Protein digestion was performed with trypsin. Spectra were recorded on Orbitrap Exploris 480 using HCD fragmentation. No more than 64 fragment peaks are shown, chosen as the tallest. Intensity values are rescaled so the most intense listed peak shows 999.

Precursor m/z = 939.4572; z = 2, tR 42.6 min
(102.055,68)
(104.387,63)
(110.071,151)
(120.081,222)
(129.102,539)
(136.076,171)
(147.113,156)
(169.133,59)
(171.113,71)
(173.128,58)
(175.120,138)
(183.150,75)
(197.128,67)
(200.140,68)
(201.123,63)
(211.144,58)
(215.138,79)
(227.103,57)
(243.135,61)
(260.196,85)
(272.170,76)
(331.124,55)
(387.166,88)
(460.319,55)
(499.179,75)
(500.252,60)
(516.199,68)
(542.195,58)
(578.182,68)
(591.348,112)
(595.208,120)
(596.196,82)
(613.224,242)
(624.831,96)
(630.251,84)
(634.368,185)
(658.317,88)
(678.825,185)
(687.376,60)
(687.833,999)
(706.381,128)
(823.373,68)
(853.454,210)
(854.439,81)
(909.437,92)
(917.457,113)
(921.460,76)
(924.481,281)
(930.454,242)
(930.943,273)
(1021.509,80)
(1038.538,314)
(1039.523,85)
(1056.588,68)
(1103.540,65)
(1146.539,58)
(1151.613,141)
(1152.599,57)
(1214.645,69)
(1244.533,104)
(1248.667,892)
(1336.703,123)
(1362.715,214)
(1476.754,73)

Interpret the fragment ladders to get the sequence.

The neutral mass of the precursor (m/z 939.4572, 2+) is 1876.900 Da.

For the y series, read from the C-terminus and start from water plus a proton (19.018):
y1 147.113: +128.095 = K
y2 260.196: +113.083 = L/I
y4 460.319: +200.123 = a gap, perhaps L/I + S, or T + V
y5 591.348: +131.029 = M
y6 706.381: +115.033 = D
y7 853.454: +147.073 = F
y8 924.481: +71.027 = A
y9 1038.538: +114.057 = N
y10 1151.613: +113.075 = L/I
y11 1248.667: +97.054 = P
y12 1362.715: +114.048 = N
y13 1476.754: +114.039 = N
Gap from the last y ion to MH+: 401.15 = a stretch of undetermined residues

b ions: N-terminus first, starting mass one proton (1.007):
b 331.124: +330.117 = a stretch of undetermined residues
b 516.199: +185.075 = a gap, perhaps A + N, or G + Q
b 630.251: +114.052 = N

b 331.124 plus y 1476.754 differs from the neutral mass plus two protons by 71.04 = A

Partial sequence: [330.117 Da]ANNPLNAFDM[200.123 Da]LK. L is written for L/I.

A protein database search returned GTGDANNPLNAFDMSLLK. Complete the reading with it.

330.117: GTGD, 330.118 by calculation
200.123: SL, 200.116 by calculation
Calculated mass 1876.899 Da; observed 1876.900 Da.

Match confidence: 99%
Assignments: 147.113 y1, 260.196 y2, 460.319 y4, 591.348 y5, 706.381 y6, 853.454 y7, 924.481 y8, 1038.538 y9, 1151.613 y10, 1248.667 y11, 624.831 y11 2+, 1362.715 y12, 1476.754 y13, 331.124 b4, 516.199 b6, 630.251 b7, 129.102 y1-H2O, 1021.509 y9-NH3, 499.179 b6-NH3, 613.224 b7-NH3, 823.373 b9-NH3, 930.454 p-H2O 2+, 930.943 p-NH3 2+, 173.128 int. SL-CO, 183.150 int. PL-CO, 201.123 int. SL, 211.144 int. PL, 658.317 int. PLNAFD, 120.081 imm(F)